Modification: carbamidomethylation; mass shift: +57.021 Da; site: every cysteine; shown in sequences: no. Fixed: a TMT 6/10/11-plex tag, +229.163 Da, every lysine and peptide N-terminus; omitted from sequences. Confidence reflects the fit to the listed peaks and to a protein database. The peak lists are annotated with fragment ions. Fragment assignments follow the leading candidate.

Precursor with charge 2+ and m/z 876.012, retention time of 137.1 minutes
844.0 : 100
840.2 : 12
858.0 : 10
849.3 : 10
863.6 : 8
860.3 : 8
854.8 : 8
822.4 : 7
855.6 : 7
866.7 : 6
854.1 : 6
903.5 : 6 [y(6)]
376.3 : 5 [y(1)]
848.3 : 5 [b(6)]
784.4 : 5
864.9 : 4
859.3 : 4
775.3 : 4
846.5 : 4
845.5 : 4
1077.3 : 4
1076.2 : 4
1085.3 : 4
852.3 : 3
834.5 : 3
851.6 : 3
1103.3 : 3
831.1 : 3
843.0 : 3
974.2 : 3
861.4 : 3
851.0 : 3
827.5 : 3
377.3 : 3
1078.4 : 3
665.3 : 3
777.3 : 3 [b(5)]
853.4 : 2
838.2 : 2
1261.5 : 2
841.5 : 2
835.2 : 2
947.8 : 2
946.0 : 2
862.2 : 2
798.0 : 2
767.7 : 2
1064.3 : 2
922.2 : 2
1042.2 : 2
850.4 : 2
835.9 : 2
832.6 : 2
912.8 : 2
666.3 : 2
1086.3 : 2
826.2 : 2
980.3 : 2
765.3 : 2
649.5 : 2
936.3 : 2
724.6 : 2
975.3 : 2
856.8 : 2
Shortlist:
1) M[+15.9949]ISAEAPVLFAK | 0.90
Mods: oxidation on M1
Monoisotopic mass: 1750.0105 Da
Explained intensity: 6%
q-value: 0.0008
From protein: Nuclear transcription factor Y subunit gamma (NFYC, Q13952)
Position in protein: 60-71
Organism: Homo sapiens

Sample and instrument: The sample was taken from Homo sapiens. Conditions of this sample: run type: fraction series; material: hiPSC-derived pancreatic endocrine cells and adult pancreatic islets (mixed in TMT pool); extract: basic pH reversed-phase peptide fraction. The protein sample was treated with trypsin for digestion. Instrument: Orbitrap Fusion, CID. Fragments were measured at unit resolution, so match them within 0.5 m/z.